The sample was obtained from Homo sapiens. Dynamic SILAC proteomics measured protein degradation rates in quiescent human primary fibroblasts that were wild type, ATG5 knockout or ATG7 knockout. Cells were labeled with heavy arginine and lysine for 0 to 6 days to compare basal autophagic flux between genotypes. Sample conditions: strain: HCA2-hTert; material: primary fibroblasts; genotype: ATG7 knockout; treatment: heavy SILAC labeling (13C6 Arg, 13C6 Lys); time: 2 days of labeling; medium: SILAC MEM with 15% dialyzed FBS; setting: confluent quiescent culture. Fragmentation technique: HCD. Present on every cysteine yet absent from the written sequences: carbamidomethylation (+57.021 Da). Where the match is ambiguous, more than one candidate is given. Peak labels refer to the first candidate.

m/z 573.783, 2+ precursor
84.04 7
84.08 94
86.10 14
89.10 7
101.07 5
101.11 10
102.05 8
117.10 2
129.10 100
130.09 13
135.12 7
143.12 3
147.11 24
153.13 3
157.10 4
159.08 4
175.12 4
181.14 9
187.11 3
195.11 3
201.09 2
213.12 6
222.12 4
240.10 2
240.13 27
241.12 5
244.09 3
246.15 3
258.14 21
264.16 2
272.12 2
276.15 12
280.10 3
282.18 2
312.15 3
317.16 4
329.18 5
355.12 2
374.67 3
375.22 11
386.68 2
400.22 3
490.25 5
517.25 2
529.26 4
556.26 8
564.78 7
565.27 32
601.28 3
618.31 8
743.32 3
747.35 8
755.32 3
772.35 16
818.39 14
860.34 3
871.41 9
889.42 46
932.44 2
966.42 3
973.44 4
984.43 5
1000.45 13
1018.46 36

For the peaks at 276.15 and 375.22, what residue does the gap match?
They sit 99.07 apart, and that matches valine (V) (residue mass 99.07).

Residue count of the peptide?
10 amino acid residues.

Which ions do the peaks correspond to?
- 147.11: y1
- 276.15: y2
- 375.22: y3
- 490.25: y4
- 618.31: y5
- 747.35: y6
- 818.39: y7
- 889.42: y8
- 1018.46: y9
- 258.14: b2
- 329.18: b3
- 400.22: b4
- 529.26: b5
- 772.35: b7
- 386.68: b7++
- 871.41: b8
- 1000.45: b9
- 129.10: y1-H2O
- 130.09: y1-NH3
- 601.28: y5-NH3
- 240.13: b2-H2O
- 241.12: b2-NH3
- 312.15: b3-NH3
- 755.32: b7-NH3
- 101.11: a1
- 564.78: parent-H2O++
- 565.27: parent-NH3++
- 201.09: int. EA
- 244.09: int. QD
- 272.12: int. EAA
- 84.04: imm. E-H2O
- 84.08: imm. K-NH3
- 101.07: imm. Q
- 102.05: imm. E

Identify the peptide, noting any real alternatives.
KEAAEQDVEK
Probability correct: 0.99

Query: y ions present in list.
y1, y2, y3, y4, y5, y6, y7, y8 and y9.

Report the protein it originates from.
Large ribosomal subunit protein eL13 (RPL13, P26373), residues 200 to 209.

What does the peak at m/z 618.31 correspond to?
At m/z 618.31: y5, corresponding to the last 5 residues (QDVEK), charge 1+.

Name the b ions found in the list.
b2, b3, b4, b5, b7, b8 and b9.